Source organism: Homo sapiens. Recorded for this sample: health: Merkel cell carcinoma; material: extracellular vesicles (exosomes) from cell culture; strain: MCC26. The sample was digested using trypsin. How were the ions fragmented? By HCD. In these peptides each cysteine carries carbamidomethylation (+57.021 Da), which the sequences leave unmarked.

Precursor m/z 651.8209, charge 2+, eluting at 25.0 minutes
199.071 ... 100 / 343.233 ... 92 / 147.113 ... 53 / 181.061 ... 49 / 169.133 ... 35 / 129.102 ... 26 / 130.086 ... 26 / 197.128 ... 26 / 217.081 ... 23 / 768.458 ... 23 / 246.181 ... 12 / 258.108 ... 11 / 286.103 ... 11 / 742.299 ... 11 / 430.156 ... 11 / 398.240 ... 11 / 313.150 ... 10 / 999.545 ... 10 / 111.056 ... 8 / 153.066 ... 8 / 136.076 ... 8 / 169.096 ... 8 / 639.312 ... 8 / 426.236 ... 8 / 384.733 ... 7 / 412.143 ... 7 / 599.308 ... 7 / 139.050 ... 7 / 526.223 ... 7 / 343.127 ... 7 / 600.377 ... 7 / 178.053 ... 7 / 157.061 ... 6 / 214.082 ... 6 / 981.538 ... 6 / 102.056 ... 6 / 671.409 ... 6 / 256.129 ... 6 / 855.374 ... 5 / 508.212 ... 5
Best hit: (carb)-EMSGSPASGIPVK (firm, 99%)
Mods: carbamylation on the N-terminus
Mass error: -1.0 ppm
Bonds covered: 6 of 12
Order not shown by the fragments: E1-M2, S3-S5, A7-I10
Ions assigned: 102.056: E immonium; 129.102: y1-H2O; 130.086: y1-NH3; 147.113: y1; 246.181: y2; 256.129: internal SPA; 313.150: internal GSPA; 343.233: y3; 384.733: y8++; 426.236: internal PASGI; 671.409: y7; 768.458: y8; 981.538: y11-H2O; 999.545: y11